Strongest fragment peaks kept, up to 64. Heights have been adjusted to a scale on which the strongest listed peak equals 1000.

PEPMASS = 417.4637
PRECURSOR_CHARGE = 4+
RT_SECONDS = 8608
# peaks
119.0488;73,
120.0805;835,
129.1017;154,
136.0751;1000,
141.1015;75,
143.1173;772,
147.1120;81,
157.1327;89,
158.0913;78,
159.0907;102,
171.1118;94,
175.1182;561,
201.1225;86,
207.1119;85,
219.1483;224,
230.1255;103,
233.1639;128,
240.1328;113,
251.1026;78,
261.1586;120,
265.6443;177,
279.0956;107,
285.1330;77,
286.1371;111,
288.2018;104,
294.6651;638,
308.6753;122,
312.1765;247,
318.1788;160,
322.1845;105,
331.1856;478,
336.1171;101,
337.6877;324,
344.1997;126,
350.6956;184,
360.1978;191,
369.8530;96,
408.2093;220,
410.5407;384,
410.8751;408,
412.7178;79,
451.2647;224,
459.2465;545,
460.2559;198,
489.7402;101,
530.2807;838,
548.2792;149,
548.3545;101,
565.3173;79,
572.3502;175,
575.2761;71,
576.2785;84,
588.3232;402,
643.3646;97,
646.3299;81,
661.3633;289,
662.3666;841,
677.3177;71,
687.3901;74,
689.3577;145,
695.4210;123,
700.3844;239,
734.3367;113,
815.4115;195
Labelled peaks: Imm-F 120.0805; Imm-Y 136.0751; a1 143.1173; y1-NH3 158.0913; b1 171.1118; y1 175.1182; y3^2 230.1255; internal YD-CO 251.1026; y4^2 265.6443; internal YD 279.0956; internal FH 285.1330; internal DGL 286.1371; y2 312.1765; y5^2 322.1845; internal YDG 336.1171; y6^2 350.6956; y7^2 408.2093; y3 459.2465; y8^2 489.7402; y4 530.2807; y5 643.3646; a6 661.3633; b6 689.3577; y6 700.3844; y7 815.4115
Best match: [+57.0215]-LAKDGFYDGLAFHR
P(correct): 65%
Close rivals: LAK[+57.0215]DGFYDGLAFHR [20%]; anything else [15%]
The doubt is over which residue is modified.
Measured neutral mass: 1665.826 Da

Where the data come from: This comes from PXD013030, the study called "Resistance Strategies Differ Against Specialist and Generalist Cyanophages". The sample: organism: Synechococcus; treatment: cyanophage infection. Proteolysis: trypsin. Mass spectrometer: Q Exactive. Fragmentation method: HCD.